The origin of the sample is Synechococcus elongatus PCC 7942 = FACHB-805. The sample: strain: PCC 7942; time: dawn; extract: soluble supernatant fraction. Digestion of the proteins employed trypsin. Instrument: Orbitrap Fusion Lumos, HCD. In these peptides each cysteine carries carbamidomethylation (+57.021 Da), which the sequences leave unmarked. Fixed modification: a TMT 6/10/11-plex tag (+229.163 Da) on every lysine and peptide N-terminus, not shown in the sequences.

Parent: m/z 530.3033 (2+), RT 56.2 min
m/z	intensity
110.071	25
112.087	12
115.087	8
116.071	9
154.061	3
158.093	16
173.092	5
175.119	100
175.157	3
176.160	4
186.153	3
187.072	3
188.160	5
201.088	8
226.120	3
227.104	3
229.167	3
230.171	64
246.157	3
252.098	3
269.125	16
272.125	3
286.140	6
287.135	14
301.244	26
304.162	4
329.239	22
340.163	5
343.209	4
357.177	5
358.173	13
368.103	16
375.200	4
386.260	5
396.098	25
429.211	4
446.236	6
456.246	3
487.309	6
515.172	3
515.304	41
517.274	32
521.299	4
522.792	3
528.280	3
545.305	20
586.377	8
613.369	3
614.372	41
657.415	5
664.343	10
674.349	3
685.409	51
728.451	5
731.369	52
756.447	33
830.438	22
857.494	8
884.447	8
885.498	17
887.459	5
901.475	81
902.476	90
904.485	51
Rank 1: VGEVAAER
Confidence: 99%
Alternatives: none close
Calculated mass: 1058.5923 Da
Mass error: -0.3 ppm
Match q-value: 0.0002
Labelled peaks: 112.087 Imm-R-NH3 | 158.093 y1-NH3+ | 173.092 internal AE-CO | 175.119 y1+ | 187.072 internal GE | 201.088 internal AE | 230.171 cleaved tag | 272.125 internal AAE | 286.140 internal GEV | 287.135 y2-NH3+ | 301.244 a1+ | 304.162 y2+ | 329.239 b1+ | 357.177 internal GEVA | 358.173 y3-NH3+ | 375.200 y3+ | 386.260 b2+ | 429.211 y4-NH3+ | 446.236 y4+ | 487.309 a3+ | 515.304 b3+ | 521.299 p-H2O++ | 528.280 y5-NH3+ | 545.305 y5+ | 586.377 a4+ | 614.372 b4+ | 657.415 a5+ | 674.349 y6+ | 685.409 b5+ | 728.451 a6+ | 731.369 y7+ | 756.447 b6+